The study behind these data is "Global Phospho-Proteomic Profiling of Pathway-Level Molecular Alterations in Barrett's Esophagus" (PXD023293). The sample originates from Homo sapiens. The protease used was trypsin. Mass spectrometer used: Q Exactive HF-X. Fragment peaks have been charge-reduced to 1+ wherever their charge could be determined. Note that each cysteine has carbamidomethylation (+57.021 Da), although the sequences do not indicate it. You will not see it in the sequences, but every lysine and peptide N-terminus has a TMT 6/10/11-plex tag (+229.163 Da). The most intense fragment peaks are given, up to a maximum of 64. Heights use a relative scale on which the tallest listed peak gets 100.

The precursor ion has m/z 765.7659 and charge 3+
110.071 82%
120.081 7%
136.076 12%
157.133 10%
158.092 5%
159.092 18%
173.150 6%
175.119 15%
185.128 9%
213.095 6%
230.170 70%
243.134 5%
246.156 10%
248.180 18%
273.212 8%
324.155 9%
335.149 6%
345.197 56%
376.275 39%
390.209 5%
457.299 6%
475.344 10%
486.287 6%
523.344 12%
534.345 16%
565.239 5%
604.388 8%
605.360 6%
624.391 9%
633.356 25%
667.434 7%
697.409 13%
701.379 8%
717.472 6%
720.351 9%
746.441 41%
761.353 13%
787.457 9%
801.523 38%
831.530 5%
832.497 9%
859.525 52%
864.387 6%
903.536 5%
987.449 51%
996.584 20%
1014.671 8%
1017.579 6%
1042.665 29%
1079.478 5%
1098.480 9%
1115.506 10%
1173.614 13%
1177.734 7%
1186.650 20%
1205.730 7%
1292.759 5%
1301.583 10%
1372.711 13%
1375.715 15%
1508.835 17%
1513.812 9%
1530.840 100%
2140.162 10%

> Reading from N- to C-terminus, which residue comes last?
K, lysine.

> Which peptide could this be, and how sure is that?
VKDLQYSTDYTFK
Posterior probability: 99%

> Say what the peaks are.
376.275 → y1
523.344 → y2
624.391 → y3
787.457 → y4
801.523 → b3
1042.665 → b5
1205.730 → b6
1292.759 → b7
697.409 → b8^2
1508.835 → b9
1014.671 → a5
1177.734 → a6
120.081 → immonium F
136.076 → immonium Y
230.170 → intact tag

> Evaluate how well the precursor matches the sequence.
Theoretical m/z = 765.7662, thus error = -0.4 ppm.

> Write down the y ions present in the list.
y1, y2, y3 and y4.

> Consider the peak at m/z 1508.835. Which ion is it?
What appears at m/z 1508.835 is b9, namely the first 9 residues (VKDLQYSTD), charge 1+.